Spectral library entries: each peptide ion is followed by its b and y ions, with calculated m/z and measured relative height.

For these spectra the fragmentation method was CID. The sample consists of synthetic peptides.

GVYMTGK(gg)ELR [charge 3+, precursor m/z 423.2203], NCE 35
[157.097,4] [b2] [288.203,1] [y2] [320.160,1] [b3] [358.706,2] [y5(2+)] [409.230,4] [y6(2+)] [474.750,4] [y7(2+)] [547.271,5] [b9(2+)] [552.249,1] [b5] [556.282,100] [y8(2+)]

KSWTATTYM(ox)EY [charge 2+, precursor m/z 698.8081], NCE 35
[216.134,2] [b2] [311.124,15] [y2] [388.701,1] [b7(2+)] [402.214,10] [b3] [458.159,48] [y3] [470.232,1] [b8(2+)] [503.261,21] [b4] [543.750,13] [b9(2+)] [574.298,67] [b5] [608.271,100] [b10(2+)]
[621.222,35] [y4] [675.346,73] [b6] [722.270,36] [y5] [776.394,36] [b7] [823.318,55] [y6] [894.355,18] [y7] [939.457,56] [b8] [995.403,17] [y8] [1086.492,72] [b9] [1181.482,5] [y9]
[1215.535,22] [b10]

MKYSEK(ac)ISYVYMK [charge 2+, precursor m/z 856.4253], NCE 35
[260.143,8] [b2] [278.153,8] [y2] [395.694,3] [y6(2+)] [405.197,7] [b6(2+)] [423.206,27] [b3] [441.217,31] [y3] [461.739,2] [b7(2+)] [505.255,4] [b8(2+)] [510.238,5] [b4] [537.289,3] [y8(2+)]
[540.285,19] [y4] [586.786,2] [b9(2+)] [601.810,4] [y9(2+)] [636.321,2] [b10(2+)] [639.281,20] [b5] [645.326,2] [y10(2+)] [703.348,23] [y5] [717.852,9] [b11(2+)] [726.858,11] [y11(2+)] [783.373,5] [b12(2+)]
[790.380,100] [y6] [790.905,34] [y12(2+)] [809.386,27] [b6] [903.464,53] [y7] [922.470,55] [b7] [1009.502,11] [b8] [1073.570,60] [y8] [1172.566,17] [b9] [1202.613,23] [y9] [1271.634,46] [b10]
[1289.645,72] [y10] [1434.697,28] [b11] [1452.708,100] [y11] [1565.738,18] [b12]

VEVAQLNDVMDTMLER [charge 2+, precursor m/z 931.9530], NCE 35
[328.187,6] [b3] [399.224,12] [b4] [417.246,76] [y3] [527.282,12] [b5] [548.286,18] [y4] [612.273,6] [y10(2+)] [640.366,24] [b6] [649.334,24] [y5] [732.845,12] [y12(2+)] [754.409,12] [b7]
[764.361,53] [y6] [768.363,24] [y13(2+)] [817.897,41] [y14(2+)] [869.436,18] [b8] [882.419,12] [y15(2+)] [895.401,100] [y7] [968.505,18] [b9] [994.470,47] [y8] [1099.545,18] [b10] [1109.497,47] [y9]
[1214.572,24] [b11] [1223.539,94] [y10] [1315.620,65] [b12] [1336.624,59] [y11] [1446.660,71] [b13] [1464.682,29] [y12] [1535.719,18] [y13] [1559.744,6] [b14]

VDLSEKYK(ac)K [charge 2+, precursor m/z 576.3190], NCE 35
[215.103,3] [b2] [304.692,1] [y4(2+)] [317.218,10] [y2] [328.187,3] [b3] [369.213,3] [y5(2+)] [412.729,10] [y6(2+)] [415.219,3] [b4] [418.213,2] [b7(2+)] [469.271,100] [y7(2+)] [480.282,16] [y3]
[503.266,6] [b8(2+)] [526.785,24] [y8(2+)] [544.261,70] [b5] [608.377,13] [y4] [672.356,7] [b6] [737.419,13] [y5] [824.451,29] [y6] [835.420,9] [b7] [937.535,9] [y7] [1005.525,22] [b8]
[1052.562,2] [y8]

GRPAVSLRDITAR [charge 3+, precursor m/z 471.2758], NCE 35
[175.119,11] [y1] [214.130,16] [b2] [246.156,2] [y2] [284.664,1] [b6(2+)] [341.206,1] [b7(2+)] [347.204,8] [y3] [366.212,1] [y6(2+)] [382.220,4] [b4] [419.256,11] [b8(2+)] [422.754,4] [y7(2+)]
[460.288,31] [y4] [466.270,3] [y8(2+)] [476.770,13] [b9(2+)] [481.288,8] [b5] [515.804,11] [y9(2+)] [533.312,5] [b10(2+)] [551.322,9] [y10(2+)] [568.320,9] [b6] [575.315,23] [y5] [583.836,11] [b11(2+)]
[599.849,100] [y11(2+)] [619.354,31] [b12(2+)] [681.404,5] [b7] [731.416,3] [y6] [844.500,4] [y7]

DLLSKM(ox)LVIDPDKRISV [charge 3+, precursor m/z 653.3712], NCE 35
[229.118,14] [b2] [301.703,19] [y5(2+)] [342.202,6] [b3] [407.743,100] [y7(2+)] [429.234,3] [b4] [458.762,8] [b8(2+)] [465.256,14] [y8(2+)] [474.303,6] [y4] [521.798,11] [y9(2+)] [557.329,3] [b5]
[571.332,8] [y10(2+)] [602.398,42] [y5] [627.874,6] [y11(2+)] [701.392,19] [y12(2+)] [704.365,6] [b6] [717.425,14] [y6] [765.440,22] [y13(2+)] [808.956,100] [y14(2+)] [814.478,61] [y7] [817.449,14] [b7]
[865.498,69] [y15(2+)] [916.517,25] [b8] [929.505,25] [y8] [1029.601,8] [b9] [1042.589,17] [y9] [1144.628,25] [b10] [1356.708,3] [b12]

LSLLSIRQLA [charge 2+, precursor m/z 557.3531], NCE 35
[201.123,2] [b2] [203.139,2] [y2] [314.207,13] [b3] [331.198,2] [y3] [400.753,3] [y7(2+)] [427.292,16] [b4] [456.287,45] [b8(2+)] [457.295,13] [y8(2+)] [487.299,21] [y4] [500.811,3] [y9(2+)]
[512.829,100] [b9(2+)] [514.324,8] [b5] [600.383,17] [y5] [627.408,5] [b6] [687.415,62] [y6] [783.509,13] [b7] [800.499,20] [y7] [911.567,30] [b8] [913.583,9] [y8] [1000.615,3] [y9]

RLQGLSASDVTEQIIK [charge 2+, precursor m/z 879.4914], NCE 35
[260.197,9] [y2] [270.192,1] [b2] [373.281,5] [y3] [398.251,8] [b3] [407.233,2] [b8(2+)] [455.272,6] [b4] [464.746,3] [b9(2+)] [473.266,4] [y8(2+)] [501.340,12] [y4] [514.280,17] [b10(2+)]
[552.301,3] [y10(2+)] [564.804,15] [b11(2+)] [568.357,28] [b5] [595.817,4] [y11(2+)] [629.325,11] [b12(2+)] [630.382,6] [y5] [655.389,12] [b6] [680.870,5] [y13(2+)] [693.355,35] [b13(2+)] [726.426,18] [b7]
[731.430,18] [y6] [744.899,2] [y14(2+)] [749.897,50] [b14(2+)] [801.441,4] [y15(2+)] [806.439,23] [b15(2+)] [813.458,18] [b8] [830.498,45] [y7] [928.485,100] [b9] [945.525,6] [y8] [1027.553,71] [b10]
[1032.557,7] [y9] [1103.594,10] [y10] [1128.601,33] [b11] [1190.626,7] [y11] [1257.643,67] [b12] [1303.710,2] [y12] [1360.732,5] [y13] [1385.702,48] [b13] [1488.790,1] [y14] [1498.786,56] [b14]
[1601.875,4] [y15] [1611.870,36] [b15]